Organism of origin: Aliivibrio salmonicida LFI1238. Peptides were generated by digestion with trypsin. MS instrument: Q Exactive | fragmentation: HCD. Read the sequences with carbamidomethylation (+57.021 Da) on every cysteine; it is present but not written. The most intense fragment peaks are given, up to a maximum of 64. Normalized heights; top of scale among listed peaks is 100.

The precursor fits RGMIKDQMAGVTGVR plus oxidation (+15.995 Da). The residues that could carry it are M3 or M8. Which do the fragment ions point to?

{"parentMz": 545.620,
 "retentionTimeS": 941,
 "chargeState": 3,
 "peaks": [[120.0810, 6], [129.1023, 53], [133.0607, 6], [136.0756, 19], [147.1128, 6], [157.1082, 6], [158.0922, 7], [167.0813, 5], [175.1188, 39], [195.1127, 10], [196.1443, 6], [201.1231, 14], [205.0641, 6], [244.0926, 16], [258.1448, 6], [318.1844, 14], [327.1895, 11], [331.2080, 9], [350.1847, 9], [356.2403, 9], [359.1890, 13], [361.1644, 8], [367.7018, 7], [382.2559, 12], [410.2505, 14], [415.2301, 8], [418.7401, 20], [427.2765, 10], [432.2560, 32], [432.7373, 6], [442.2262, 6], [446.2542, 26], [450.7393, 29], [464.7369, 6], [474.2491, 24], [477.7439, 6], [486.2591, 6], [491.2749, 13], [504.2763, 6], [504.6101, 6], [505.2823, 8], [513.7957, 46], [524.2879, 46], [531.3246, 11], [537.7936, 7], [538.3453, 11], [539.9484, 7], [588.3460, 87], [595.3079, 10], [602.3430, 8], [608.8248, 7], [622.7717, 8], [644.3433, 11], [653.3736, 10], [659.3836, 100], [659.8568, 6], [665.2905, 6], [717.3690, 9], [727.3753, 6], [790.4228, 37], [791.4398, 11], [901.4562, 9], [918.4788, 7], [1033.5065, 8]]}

On the basis of b6 2+ at 359.1890, b4 at 474.2491 and y8 at 790.4228, the site that fits is M3, not M8. Localized to M3: RGM(+15.99)IKDQMAGVTGVR.

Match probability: 99%
Peak identities: y1 (175.12), y3 (331.21), y4 (432.26), y5 (531.32), y6 (588.35), y7 (659.38), y8 (790.42), y9 (918.48), y10 (1033.51), b3 (361.16), b4 (474.25), b5 (602.34), b6 (717.37), b6 2+ (359.19), y1-H2O (157.11), y1-NH3 (158.09), y4-NH3 (415.23), y9-NH3 (901.46), y9-H2O 2+ (450.74), b4-CH4SO (410.25), b5-CH4SO (538.35), b6-CH4SO (653.37), b6-H2O 2+ (350.18), a4 (446.25), p-CH4SO 3+ (524.29), p-NH3 3+ (539.95), int. VT (201.12), int. GM(+15.99) (205.06), int. DQ (244.09), int. GVT (258.14)